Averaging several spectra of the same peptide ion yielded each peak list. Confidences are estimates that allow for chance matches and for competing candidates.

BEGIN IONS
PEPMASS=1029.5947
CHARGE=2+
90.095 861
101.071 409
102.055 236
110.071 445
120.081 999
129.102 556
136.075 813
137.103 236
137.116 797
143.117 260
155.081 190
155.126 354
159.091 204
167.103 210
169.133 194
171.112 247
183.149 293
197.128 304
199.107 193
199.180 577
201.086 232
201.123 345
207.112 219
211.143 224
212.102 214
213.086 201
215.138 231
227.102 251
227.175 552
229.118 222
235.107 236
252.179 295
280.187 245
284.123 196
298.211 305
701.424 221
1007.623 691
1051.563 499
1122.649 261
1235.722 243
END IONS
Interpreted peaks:
| m/z | ion |
|---|---|
| 102.055 | imm E |
| 199.180 | a(2) |
| 227.175 | b(2) |
| 298.211 | b(3) |
| 701.424 | y(13)(2+) |
| 1007.623 | y(10) |
| 1051.563 | b(9) |
| 1122.649 | y(11) |
Matches:
- LLAETER[+10.0083]LDALVNAAGILR[+10.0083] [90%]
Modified residues: a heavy SILAC label on R7 and a heavy SILAC label on R19 | Formula: C77[13C]12H156N18[15N]8O28 | Calculated mass: 2057.1748 Da | Matched intensity: 23% | Bonds covered: 5 of 18 | Source protein: 2,3-dihydro-2,3-dihydroxybenzoate dehydrogenase (entA, P15047)

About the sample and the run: This one is from Escherichia coli. These are HCD spectra.